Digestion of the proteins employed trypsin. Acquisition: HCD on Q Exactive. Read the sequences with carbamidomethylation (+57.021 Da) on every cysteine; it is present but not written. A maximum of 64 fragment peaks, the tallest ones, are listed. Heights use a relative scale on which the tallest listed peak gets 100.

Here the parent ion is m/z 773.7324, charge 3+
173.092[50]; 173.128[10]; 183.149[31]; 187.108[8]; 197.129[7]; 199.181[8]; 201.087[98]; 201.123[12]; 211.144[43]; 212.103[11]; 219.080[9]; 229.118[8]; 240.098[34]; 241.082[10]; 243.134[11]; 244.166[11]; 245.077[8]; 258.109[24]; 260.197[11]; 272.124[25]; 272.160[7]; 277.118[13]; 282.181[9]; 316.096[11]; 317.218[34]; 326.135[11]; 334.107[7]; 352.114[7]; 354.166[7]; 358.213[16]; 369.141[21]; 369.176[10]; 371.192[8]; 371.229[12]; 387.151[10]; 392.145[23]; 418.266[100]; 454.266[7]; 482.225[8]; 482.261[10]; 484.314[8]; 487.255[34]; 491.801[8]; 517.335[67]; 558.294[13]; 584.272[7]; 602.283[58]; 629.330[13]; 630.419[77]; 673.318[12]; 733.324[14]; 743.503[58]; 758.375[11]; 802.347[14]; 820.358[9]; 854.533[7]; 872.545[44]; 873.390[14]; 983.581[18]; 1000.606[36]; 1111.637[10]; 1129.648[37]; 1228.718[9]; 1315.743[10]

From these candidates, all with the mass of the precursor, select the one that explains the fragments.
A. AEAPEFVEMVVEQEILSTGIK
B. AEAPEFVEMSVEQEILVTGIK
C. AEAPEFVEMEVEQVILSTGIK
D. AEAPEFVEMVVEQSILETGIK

Answer: B
Looking at matched b and y ions, we get 8 for A, 14 for B, 8 for C and 8 for D.

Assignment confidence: 0.99
Marked peaks: a2 = 173.09, int. SV = 187.11, b2 = 201.09, y4-17^2 = 201.12, int. MS = 219.08, int. VE = 229.12, int. EQ-18 = 240.10, int. EI = 243.13, int. EQ = 258.11, y2 = 260.20, b3 = 272.12, int. TGI = 272.16, int. EF = 277.12, y3 = 317.22, int. EQE-18 = 369.14, b4 = 369.18, int. QEI = 371.19, int. LVTG = 371.23, int. EQE = 387.15, y4 = 418.27, y9-18^2 = 491.80, y5 = 517.34, int. PEFVE = 602.28, y6 = 630.42, int. PEFVEM = 733.32, y7 = 743.50, y8-18 = 854.53, y8 = 872.55, y9-17 = 983.58, y9 = 1000.61, y10-18 = 1111.64, y10 = 1129.65, y11 = 1228.72, y12 = 1315.74